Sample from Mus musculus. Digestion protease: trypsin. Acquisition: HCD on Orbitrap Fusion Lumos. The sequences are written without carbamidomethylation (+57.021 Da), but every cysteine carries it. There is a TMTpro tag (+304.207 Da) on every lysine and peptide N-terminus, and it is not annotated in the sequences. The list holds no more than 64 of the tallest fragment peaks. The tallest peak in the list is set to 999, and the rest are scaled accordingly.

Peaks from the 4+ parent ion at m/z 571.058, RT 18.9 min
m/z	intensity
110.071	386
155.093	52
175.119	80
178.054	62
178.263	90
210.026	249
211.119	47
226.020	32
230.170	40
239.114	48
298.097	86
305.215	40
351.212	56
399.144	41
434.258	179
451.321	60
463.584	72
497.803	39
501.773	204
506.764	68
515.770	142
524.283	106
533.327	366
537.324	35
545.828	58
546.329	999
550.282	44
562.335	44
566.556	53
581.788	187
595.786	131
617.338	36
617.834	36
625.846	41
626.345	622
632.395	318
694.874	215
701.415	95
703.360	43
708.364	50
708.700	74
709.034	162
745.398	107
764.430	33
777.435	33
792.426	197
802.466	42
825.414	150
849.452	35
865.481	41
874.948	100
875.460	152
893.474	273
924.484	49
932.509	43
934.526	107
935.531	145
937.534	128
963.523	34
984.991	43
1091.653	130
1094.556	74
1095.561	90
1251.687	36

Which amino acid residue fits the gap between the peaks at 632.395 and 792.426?
The match is cysteine (C) with carbamidomethylation: gap 160.031, residue mass 160.031.

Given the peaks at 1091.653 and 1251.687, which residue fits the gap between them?
Taking the difference yields 160.034, in agreement with cysteine (C) with carbamidomethylation, residue mass 160.031.

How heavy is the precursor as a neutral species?
The calculation (m/z − 1.00728) × 4 returns 2280.203 Da.

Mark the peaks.
y8^2 = 546.329, y9^2 = 626.345, immonium H = 110.071, b2 = 533.327, b3 = 632.395, b5 = 893.474, y10^2 = 694.874, b4 = 792.426, b1 = 434.258, b5-18 = 875.460, y12^2 = 825.414, b6^2 = 515.770, b7^2 = 595.786, y8 = 1091.653, y11^2 = 745.398, y13^2 = 874.948, int HC = 298.097, y1 = 175.119, y10^3 = 463.584, b6-18^2 = 506.764, p-18^4 = 566.556, y14^2 = 924.484, int TH = 239.114, int TH-28 = 211.119, int CTH = 399.144, a5 = 865.481, cleaved tag = 305.215, y7^2 = 497.803, y9-17^2 = 617.834, y9-18^2 = 617.338, y9 = 1251.687, y8-18^2 = 537.324, a4 = 764.430

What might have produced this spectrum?
1) EVVCTHCPTGTAGKR - confident

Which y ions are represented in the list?
y1, y7, y8, y9, y10, y11, y12, y13 and y14.

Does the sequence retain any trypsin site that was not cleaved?
Total missed: 1 (after K14).